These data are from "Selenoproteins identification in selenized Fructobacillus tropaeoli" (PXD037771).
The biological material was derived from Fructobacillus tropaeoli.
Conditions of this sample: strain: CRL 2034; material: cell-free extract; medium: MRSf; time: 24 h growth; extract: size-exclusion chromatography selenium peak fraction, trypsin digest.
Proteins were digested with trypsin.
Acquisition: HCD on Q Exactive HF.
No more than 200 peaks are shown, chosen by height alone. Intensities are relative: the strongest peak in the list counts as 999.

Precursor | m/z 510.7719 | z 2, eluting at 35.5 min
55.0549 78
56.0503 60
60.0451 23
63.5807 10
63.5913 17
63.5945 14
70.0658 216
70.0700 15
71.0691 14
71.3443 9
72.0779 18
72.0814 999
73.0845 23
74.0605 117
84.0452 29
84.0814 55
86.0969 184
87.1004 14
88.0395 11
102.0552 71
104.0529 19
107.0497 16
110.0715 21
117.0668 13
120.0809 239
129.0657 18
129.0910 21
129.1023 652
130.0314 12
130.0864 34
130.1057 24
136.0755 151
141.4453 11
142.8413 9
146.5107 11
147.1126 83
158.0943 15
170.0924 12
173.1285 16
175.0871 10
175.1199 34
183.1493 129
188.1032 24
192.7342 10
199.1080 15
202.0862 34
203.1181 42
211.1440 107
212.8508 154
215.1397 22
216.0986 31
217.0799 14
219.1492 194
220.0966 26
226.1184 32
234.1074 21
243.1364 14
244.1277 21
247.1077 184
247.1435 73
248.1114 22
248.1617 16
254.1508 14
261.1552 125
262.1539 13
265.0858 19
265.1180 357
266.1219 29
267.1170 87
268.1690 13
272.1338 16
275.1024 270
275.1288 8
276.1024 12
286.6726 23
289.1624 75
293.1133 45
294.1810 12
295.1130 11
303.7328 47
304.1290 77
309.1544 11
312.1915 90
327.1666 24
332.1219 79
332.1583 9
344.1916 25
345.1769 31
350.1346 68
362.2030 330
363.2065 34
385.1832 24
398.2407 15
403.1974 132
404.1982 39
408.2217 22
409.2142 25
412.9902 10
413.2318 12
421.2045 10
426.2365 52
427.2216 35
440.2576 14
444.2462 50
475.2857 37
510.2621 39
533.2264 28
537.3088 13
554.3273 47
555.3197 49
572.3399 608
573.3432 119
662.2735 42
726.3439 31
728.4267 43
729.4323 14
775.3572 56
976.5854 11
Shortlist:
#1 EYGVPITNK, very high, 99%
Molecular formula: C46H73N11O15; Monoisotopic mass: 1019.5288 Da; Bond coverage: 7 of 8
Assigned peaks:
- 147.1126: y_1
- 261.1552: y_2
- 362.2030: y_3
- 475.2857: y_4
- 572.3399: y_5
- 286.6726: y_5++
- 728.4267: y_7
- 293.1133: b_2
- 350.1346: b_3
- 129.1023: y_1-H2O
- 130.0864: y_1-NH3
- 244.1277: y_2-NH3
- 344.1916: y_3-H2O
- 345.1769: y_3-NH3
- 554.3273: y_5-H2O
- 275.1024: b_2-H2O
- 332.1219: b_3-H2O
- 102.0552: a_1
- 265.1180: a_2
- 183.1493: int(PI-CO)
- 188.1032: int(TN-CO)
- 211.1440: int(PI)
- 215.1397: int(IT)
- 216.0986: int(TN)
- 254.1508: int(GVP)
- 294.1810: int(PIT-H2O)
- 312.1915: int(PIT)
- 426.2365: int(PITN)
- 70.0658: immonium P
- 72.0814: immonium V
- 74.0605: immonium T
- 84.0452: immonium E-H2O
- 84.0814: immonium K-NH3
- 86.0969: immonium L/I
- 136.0755: immonium Y
- 71.0691: immonium P isotope
- 73.0845: immonium V isotope
- 87.1004: immonium L/I isotope
- 130.1057: y_1-H2O isotope
- 266.1219: a_2 isotope
- 363.2065: y_3 isotope
- 573.3432: y_5 isotope
- 729.4323: y_7 isotope